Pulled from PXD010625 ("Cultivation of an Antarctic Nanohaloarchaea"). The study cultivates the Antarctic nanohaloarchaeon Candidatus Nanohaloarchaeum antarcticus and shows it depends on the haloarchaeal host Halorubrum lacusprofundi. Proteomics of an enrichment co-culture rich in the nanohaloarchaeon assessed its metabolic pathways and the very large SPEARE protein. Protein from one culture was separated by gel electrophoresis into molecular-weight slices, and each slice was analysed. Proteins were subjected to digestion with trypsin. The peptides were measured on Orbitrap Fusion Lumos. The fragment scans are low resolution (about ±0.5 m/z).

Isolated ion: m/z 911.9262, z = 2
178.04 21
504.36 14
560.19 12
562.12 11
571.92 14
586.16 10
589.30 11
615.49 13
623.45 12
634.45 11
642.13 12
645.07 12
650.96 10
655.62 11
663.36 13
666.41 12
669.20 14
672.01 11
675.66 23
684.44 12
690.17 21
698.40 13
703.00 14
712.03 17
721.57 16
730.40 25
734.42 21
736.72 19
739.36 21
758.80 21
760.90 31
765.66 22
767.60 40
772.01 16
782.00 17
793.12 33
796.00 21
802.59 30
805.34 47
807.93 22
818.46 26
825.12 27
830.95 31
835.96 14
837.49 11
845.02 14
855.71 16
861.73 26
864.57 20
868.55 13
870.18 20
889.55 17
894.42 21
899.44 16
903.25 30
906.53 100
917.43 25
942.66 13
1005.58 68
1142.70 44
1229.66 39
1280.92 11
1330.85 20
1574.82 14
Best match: TFDETSHVTATETVER (99%)
Theoretical neutral mass: 1821.8381 Da; Precursor error: -0.1 ppm; Backbone bonds with an ion: 12 of 15; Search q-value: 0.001; Residues whose order the peaks leave open: T11-E12, T13-E15
Fragment ions:
- y(4), 504.36
- y(10)²⁺, 571.92
- y(11)²⁺, 615.49
- b(6)-H2O, 663.36
- y(13)-H2O²⁺, 721.57
- y(13)²⁺, 730.40
- y(6), 734.42
- y(7), 805.34
- b(7), 818.46
- b(15)²⁺, 825.12
- y(15)²⁺, 861.73
- b(8)-H2O, 899.44
- parent-H2O²⁺, 903.25
- y(8), 906.53
- b(8), 917.43
- y(9), 1005.58
- y(10), 1142.70
- y(11), 1229.66
- y(12), 1330.85
- y(14), 1574.82